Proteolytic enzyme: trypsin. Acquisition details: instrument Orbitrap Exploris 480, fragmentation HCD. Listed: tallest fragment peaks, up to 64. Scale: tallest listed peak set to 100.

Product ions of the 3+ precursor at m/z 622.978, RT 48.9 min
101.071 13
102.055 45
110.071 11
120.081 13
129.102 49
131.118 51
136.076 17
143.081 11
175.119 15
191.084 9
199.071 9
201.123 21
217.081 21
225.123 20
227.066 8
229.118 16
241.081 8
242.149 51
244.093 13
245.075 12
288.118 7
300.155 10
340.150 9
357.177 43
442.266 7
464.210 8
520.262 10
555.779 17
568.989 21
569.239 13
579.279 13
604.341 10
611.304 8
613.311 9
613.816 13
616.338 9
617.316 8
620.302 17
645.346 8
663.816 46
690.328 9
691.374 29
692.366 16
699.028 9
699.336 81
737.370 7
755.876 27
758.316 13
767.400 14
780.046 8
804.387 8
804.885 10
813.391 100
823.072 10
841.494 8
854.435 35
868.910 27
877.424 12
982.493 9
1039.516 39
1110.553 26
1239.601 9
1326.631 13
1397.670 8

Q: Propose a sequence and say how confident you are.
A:
  LQDIASEAGQYSTEKAR (almost certain)

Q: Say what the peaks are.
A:
imm Q 101.071
imm E 102.055
imm Y 136.076
y1 175.119
internal SE-H2O 199.071
internal DI-CO 201.123
internal SE 217.081
b2-NH3 225.123
internal DI 229.118
b2 242.149
internal QD 244.093
internal ASE 288.118
internal DIA 300.155
b3-NH3 340.150
b3 357.177
y9^2 520.262
y10^2 555.779
y5 604.341
b6-NH3 611.304
y11^2 620.302
y12^2 663.816
y13-H2O^2 690.328
y6 691.374
y13^2 699.336
y14^2 755.876
y15-H2O^2 804.387
y15-NH3^2 804.885
y15^2 813.391
y7 854.435
y16-NH3^2 868.910
y16^2 877.424
y8 982.493
y9 1039.516
y10 1110.553
y11 1239.601
y12 1326.631
y13 1397.670

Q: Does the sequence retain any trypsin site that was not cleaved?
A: Missed after K15; count 1.